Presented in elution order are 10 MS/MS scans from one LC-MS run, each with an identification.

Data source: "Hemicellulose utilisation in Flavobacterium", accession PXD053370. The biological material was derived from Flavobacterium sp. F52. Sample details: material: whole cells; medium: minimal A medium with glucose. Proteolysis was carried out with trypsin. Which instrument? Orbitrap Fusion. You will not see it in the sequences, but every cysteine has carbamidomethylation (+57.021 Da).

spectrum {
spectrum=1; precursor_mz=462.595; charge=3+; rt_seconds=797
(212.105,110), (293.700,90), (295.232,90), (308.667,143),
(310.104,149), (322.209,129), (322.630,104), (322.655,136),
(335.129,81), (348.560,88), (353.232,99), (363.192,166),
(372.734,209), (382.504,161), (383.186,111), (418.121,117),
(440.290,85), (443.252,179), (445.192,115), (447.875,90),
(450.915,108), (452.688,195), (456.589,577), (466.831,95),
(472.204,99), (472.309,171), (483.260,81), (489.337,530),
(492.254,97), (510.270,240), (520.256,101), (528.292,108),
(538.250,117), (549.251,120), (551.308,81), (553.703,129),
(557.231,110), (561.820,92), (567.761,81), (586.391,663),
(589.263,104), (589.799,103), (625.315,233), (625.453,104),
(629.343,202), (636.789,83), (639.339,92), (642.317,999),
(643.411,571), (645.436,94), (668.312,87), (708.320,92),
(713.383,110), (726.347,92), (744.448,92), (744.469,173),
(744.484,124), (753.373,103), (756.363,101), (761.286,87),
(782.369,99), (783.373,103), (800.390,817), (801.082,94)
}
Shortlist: {"QRIEDTGPLTKK": 0.90}
Neutral mass: 1384.763 Da
Residues whose order the peaks leave open: Q1-R2, I3-D5, L9-K12
Ions assigned:
489.34 y4
586.39 y5
293.70 y5^2
643.41 y6
322.21 y6^2
744.47 y7
372.73 y7^2
551.31 y10^2
642.32 b5
800.39 b7
472.31 y4-NH3
510.27 b4-NH3
726.35 b6-NH3
782.37 b7-H2O
783.37 b7-NH3
456.59 prec-H2O^3

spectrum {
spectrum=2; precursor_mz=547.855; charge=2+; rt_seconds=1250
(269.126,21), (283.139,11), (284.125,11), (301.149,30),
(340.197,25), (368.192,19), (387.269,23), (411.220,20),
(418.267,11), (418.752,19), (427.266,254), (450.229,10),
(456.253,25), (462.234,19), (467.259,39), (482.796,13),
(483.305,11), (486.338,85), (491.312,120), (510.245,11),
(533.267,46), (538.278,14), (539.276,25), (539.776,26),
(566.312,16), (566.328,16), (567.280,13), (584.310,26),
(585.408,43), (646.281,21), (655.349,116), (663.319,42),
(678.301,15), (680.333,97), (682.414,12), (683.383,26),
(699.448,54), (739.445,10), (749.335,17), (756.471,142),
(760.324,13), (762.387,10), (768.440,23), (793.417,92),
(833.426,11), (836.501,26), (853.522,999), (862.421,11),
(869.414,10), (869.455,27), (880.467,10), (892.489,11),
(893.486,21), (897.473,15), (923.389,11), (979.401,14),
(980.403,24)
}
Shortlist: {"IKPGNVVVIR": 0.99}
Neutral mass: 1093.695 Da
Residues whose order the peaks leave open: V8-R10
Ions assigned:
387.27 y3
486.34 y4
585.41 y5
699.45 y6
756.47 y7
853.52 y8
427.27 y8^2
491.31 y9^2
739.45 y7-NH3
836.50 y8-NH3
418.75 y8-NH3^2
482.80 y9-NH3^2
269.13 internal PGN
368.19 internal PGNV
467.26 internal PGNVV
566.33 internal PGNVVV
Probable second peptide in the scan: NSVLFANSNK (2+, m/z 547.29): b3 301.15, y5 533.27, y6 680.33, y7 793.42, y8 892.49

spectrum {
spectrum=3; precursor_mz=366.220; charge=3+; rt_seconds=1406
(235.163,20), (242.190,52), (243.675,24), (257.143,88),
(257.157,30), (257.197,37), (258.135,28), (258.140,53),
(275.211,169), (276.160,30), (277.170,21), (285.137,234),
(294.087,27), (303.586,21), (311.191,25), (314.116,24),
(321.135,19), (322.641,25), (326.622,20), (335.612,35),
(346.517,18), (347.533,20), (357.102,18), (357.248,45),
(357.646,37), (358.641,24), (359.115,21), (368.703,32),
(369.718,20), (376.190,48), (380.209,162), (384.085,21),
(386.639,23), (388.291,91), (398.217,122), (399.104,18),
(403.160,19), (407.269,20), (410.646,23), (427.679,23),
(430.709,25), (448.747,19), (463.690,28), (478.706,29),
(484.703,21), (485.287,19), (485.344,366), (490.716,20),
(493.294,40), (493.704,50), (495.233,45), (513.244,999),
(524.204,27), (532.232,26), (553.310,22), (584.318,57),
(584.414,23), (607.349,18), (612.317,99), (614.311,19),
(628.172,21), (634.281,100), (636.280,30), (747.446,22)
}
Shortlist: {"HFLDVPLKK": 0.99}
Neutral mass: 1095.638 Da
Residues whose order the peaks leave open: H1-F2
Ions assigned:
275.21 y2
388.29 y3
485.34 y4
584.41 y5
285.14 b2
398.22 b3
513.24 b4
612.32 b5
257.20 y2-H2O
380.21 b3-H2O
495.23 b4-H2O
257.14 a2
584.32 a5

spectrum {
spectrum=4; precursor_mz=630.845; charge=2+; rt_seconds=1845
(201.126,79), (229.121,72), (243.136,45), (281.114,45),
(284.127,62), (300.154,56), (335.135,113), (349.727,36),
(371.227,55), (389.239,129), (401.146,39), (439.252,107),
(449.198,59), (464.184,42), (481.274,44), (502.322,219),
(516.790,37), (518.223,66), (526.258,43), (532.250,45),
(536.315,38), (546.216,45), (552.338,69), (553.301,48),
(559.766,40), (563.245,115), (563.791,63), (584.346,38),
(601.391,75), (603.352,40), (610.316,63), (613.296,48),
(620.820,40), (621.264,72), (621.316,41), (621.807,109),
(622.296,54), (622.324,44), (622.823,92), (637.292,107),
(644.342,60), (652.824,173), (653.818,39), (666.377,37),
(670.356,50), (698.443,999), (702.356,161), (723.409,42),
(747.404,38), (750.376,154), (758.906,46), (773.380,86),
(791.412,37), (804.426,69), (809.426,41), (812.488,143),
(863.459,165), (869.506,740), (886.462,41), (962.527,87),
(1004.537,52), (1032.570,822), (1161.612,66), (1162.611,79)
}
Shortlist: {"VEYGNPIIEVK": 0.99}
Neutral mass: 1259.675 Da
Residues whose order the peaks leave open: E9-K11
Ions assigned:
601.39 y5
698.44 y6
349.73 y6^2
812.49 y7
869.51 y8
1032.57 y9
516.79 y9^2
1161.61 y10
229.12 b2
449.20 b4
563.25 b5
773.38 b7
886.46 b8
546.22 b5-NH3
201.13 a2
622.32 prec-NH3^2
243.14 internal IE
335.14 internal YGN
552.34 internal PIIEV
1162.61 y10 isotope

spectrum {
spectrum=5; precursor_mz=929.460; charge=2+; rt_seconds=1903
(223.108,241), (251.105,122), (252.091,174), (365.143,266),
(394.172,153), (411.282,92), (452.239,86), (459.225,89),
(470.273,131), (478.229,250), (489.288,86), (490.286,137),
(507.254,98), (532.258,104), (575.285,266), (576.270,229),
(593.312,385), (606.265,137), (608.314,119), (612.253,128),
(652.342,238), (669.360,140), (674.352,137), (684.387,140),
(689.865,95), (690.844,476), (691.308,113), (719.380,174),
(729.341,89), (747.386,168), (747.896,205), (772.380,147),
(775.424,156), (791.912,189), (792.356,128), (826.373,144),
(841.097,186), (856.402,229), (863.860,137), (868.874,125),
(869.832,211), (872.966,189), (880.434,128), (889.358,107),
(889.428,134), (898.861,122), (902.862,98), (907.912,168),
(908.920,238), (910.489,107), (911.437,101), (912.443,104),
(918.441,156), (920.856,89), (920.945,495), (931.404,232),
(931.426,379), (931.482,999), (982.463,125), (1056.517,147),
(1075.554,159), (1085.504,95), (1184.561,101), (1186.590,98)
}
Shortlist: {"SYNLPVGAHLMVENGEK": 0.99}
Neutral mass: 1856.905 Da
Residues whose order the peaks leave open: S1-Y2, G7-A8, H9-V12, E13-E16
Ions assigned:
576.27 y5
1056.52 y9
1184.56 y11
690.84 y13^2
747.39 y14^2
251.11 b2
365.14 b3
478.23 b4
575.29 b5
674.35 b6
856.40 b16^2
223.11 a2
920.95 prec-NH3^2

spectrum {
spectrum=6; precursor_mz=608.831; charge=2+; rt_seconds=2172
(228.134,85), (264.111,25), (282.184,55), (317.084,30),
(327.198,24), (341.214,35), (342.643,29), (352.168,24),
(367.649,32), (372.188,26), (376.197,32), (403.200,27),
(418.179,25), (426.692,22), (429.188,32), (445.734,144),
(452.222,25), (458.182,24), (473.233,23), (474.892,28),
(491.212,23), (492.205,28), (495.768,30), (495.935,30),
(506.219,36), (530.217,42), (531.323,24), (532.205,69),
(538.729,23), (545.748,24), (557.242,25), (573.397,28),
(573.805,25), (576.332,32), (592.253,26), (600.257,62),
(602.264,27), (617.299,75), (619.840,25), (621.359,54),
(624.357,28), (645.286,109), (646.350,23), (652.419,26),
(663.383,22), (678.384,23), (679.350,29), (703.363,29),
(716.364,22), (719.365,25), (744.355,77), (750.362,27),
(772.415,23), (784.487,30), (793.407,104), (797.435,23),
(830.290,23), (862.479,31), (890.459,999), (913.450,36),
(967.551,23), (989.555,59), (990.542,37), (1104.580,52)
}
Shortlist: {"INVPGDDFLVK": 0.90}
Neutral mass: 1215.647 Da
Residues whose order the peaks leave open: I1-N2, G5-D6, D7-K11
Ions assigned:
621.36 y5
793.41 y7
890.46 y8
445.73 y8^2
228.13 b2
327.20 b3
719.37 y6-NH3
491.21 internal DDFL
532.21 internal PGDDF
645.29 internal PGDDFL

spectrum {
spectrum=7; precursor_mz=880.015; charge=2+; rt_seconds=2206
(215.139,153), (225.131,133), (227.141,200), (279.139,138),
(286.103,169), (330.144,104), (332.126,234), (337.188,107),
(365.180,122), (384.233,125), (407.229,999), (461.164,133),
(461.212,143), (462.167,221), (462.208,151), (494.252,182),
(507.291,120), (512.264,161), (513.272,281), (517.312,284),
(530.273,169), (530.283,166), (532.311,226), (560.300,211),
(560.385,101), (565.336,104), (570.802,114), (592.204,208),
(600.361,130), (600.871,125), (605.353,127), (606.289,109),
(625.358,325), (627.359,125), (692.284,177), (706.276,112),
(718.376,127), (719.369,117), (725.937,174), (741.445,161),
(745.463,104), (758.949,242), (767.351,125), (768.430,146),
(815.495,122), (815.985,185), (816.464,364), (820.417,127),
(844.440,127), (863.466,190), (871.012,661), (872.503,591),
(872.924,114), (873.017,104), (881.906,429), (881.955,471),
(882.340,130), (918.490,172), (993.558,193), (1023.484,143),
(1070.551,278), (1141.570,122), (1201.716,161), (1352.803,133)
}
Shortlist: {"ELGLFANIRPIKPYK": 0.90}
Neutral mass: 1758.015 Da
Residues whose order the peaks leave open: G3-F5, A6-R9, P10-K12, P13-K15
Ions assigned:
407.23 y3
745.46 y6
600.36 y10^2
758.95 y13^2
815.50 y14^2
560.30 b5
1352.80 b12
517.31 y4-H2O
215.14 a2
532.31 a5
871.01 prec-H2O^2
384.23 internal NIR

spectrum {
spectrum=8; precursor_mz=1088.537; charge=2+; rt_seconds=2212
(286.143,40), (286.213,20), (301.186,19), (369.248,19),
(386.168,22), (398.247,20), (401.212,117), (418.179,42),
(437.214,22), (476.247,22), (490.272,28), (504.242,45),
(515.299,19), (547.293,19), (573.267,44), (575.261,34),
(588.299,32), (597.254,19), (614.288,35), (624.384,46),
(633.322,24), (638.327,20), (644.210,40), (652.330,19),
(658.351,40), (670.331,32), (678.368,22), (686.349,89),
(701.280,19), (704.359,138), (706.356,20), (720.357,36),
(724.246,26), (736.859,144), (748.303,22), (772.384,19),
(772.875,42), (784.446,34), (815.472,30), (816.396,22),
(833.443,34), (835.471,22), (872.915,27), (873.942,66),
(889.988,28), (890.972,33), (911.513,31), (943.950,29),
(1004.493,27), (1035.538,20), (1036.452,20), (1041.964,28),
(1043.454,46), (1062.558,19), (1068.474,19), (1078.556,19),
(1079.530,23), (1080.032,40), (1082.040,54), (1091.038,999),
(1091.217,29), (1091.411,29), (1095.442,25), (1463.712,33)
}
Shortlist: {"GVEFLSAPPHTYYEAIPER": 0.90}
Neutral mass: 2175.059 Da
Residues whose order the peaks leave open: G1-E3, F4-S6, P8-H10, T11-I16, P17-R19
Ions assigned:
401.21 y3
736.86 y12^2
772.38 y13^2
286.14 b3
633.32 b6
704.36 b7
1035.54 b10
686.35 b7-H2O
1079.53 prec-H2O^2
1080.03 prec-NH3^2

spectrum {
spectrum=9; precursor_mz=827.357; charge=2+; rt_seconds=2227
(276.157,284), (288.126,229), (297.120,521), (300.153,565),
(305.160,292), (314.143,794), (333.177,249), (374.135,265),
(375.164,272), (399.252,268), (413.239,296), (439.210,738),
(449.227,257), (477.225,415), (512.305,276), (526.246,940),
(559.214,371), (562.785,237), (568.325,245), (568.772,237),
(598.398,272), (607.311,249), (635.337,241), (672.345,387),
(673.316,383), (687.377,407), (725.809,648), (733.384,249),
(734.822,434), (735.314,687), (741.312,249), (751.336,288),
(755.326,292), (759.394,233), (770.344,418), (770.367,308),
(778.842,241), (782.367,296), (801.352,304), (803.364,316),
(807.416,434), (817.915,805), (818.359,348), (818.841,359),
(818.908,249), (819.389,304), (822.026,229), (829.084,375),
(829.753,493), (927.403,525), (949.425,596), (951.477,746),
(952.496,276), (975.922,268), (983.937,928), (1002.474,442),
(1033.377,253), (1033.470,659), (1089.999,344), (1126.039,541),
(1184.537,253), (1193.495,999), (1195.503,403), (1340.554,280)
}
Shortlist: {"NAQFDEFEFSYEK": 0.99}
Neutral mass: 1652.699 Da
Residues whose order the peaks leave open: D5-E6, F7-E8, E12-K13
Ions assigned:
276.16 y2
439.21 y3
526.25 y4
673.32 y5
949.43 y7
1193.50 y9
1340.55 y10
734.82 y11^2
770.34 y12^2
314.14 b3
725.81 y11-H2O^2
297.12 b3-NH3
559.21 b5-NH3
818.36 prec-H2O^2
818.84 prec-NH3^2
Probable second peptide in the scan: IDAIVISTQHDDFDTEAEM[+15.9949]LAK (3+, m/z 826.73): b3 300.15, b4 413.24, b5 512.31, y5 607.31

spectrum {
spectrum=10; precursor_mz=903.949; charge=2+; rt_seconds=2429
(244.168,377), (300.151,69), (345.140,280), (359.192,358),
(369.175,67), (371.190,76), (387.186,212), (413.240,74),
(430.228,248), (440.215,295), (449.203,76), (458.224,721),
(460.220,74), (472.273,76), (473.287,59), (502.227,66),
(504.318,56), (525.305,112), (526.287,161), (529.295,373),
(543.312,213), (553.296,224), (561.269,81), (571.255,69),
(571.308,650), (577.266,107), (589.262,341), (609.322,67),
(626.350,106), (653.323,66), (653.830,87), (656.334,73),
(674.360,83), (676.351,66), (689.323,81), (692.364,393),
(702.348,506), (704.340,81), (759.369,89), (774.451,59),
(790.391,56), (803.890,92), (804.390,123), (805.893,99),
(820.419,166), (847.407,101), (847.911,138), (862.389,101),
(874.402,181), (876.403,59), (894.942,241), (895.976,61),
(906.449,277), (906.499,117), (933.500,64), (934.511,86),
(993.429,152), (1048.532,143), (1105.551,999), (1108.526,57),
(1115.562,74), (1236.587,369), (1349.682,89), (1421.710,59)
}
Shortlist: {"LSGEALMGDLQYGIDPK": 0.99}
Neutral mass: 1805.883 Da
Residues whose order the peaks leave open: G3-E4, P16-K17
Ions assigned:
244.17 y2
359.19 y3
472.27 y4
529.30 y5
692.36 y6
820.42 y7
933.50 y8
1048.53 y9
1105.55 y10
1236.59 y11
1349.68 y12
803.89 y15^2
847.41 y16^2
387.19 b4
458.22 b5
571.31 b6
702.35 b7
759.37 b8
874.40 b9
369.18 b4-H2O
440.22 b5-H2O
553.30 b6-H2O
430.23 a5
543.31 a6
894.94 prec-H2O^2
345.14 internal SGEA
371.19 internal GEAL
449.20 internal YGID
804.39 y15^2 isotope
847.91 y16^2 isotope